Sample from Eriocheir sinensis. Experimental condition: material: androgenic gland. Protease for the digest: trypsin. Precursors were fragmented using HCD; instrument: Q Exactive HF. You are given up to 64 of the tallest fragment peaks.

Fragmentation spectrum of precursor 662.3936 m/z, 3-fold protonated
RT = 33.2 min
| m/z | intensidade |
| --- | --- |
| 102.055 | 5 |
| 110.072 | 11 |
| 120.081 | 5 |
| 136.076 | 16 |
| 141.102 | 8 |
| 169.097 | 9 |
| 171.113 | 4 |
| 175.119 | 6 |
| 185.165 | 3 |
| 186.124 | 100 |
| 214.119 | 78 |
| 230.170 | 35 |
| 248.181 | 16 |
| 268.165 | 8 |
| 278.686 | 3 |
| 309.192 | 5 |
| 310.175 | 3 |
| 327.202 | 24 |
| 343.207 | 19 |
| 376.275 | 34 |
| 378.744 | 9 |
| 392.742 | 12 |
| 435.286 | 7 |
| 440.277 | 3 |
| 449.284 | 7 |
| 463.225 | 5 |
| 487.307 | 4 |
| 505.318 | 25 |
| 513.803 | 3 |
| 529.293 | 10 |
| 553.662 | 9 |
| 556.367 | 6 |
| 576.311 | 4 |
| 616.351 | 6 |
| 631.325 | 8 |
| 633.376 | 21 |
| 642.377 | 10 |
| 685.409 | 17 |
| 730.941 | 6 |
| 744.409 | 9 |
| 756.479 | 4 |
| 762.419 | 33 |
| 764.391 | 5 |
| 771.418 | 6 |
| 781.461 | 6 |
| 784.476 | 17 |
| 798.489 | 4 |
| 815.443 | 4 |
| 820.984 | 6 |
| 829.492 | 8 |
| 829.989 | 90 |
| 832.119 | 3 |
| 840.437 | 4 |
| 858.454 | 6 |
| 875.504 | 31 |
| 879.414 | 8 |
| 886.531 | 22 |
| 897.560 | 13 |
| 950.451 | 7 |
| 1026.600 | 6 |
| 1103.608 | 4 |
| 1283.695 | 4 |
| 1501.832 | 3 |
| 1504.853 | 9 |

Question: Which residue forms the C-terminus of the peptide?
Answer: Lysine (K)

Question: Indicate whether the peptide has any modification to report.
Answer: Yes. What should be reported: a TMT 6/10/11-plex tag on K6 and a TMT 6/10/11-plex tag on K13.

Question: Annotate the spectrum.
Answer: a2 (186.124), y10++ (829.989), b2 (214.119), cleaved tag (230.170), y1 (376.275), y4 (762.419), y5 (875.504), y2 (505.318), b3 (327.202), y11++ (886.531), y3 (633.376), int(PTK[TMT6plex]E) (685.409), int(PTK[TMT6plex]EV) (784.476), int(PTK[TMT6plex]EVI) (897.560), y10+++ (553.662), y4-H2O (744.409), int(PTK[TMT6plex]) (556.367), y3-NH3 (616.351), y10-H2O++ (820.984), y8++ (730.941), y9++ (781.461), imm E (102.055), b3-H2O (309.192), y2-H2O (487.307), y7 (1103.608), b3-NH3 (310.175)

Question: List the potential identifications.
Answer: NVLPTK[TMT6plex]EVIEQEK[TMT6plex]
Estimated confidence: confident
Also possible: none